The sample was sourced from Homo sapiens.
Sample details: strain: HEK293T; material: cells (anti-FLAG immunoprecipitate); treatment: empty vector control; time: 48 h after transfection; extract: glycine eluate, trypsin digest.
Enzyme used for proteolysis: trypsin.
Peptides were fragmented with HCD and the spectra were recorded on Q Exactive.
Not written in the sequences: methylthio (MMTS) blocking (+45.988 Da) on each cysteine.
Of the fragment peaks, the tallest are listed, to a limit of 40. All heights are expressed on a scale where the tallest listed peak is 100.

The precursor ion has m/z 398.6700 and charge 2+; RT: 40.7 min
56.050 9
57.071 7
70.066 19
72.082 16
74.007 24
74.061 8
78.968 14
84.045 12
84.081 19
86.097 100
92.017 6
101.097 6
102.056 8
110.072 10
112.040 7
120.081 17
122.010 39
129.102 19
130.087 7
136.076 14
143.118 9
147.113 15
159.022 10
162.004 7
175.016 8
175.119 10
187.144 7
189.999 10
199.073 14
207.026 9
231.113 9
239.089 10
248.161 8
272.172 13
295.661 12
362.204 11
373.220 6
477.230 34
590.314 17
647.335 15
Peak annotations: 74.061 (immonium T), 84.081 (immonium K-NH3), 86.097 (immonium L/I), 122.010 (a1), 129.102 (y1-H2O), 130.087 (y1-NH3), 147.113 (y1), 207.026 (b2), 248.161 (y2), 295.661 (y5 2+), 362.204 (y3), 477.230 (y4), 590.314 (y5), 647.335 (y6)
Match: CGLDNTK [0.99]
Mods: only the fixed ones | Monoisotopic mass: 795.3255 Da | Mass error: -0.1 ppm | Intensity explained: 53% | Organism: Homo sapiens | Residues whose order the peaks leave open: none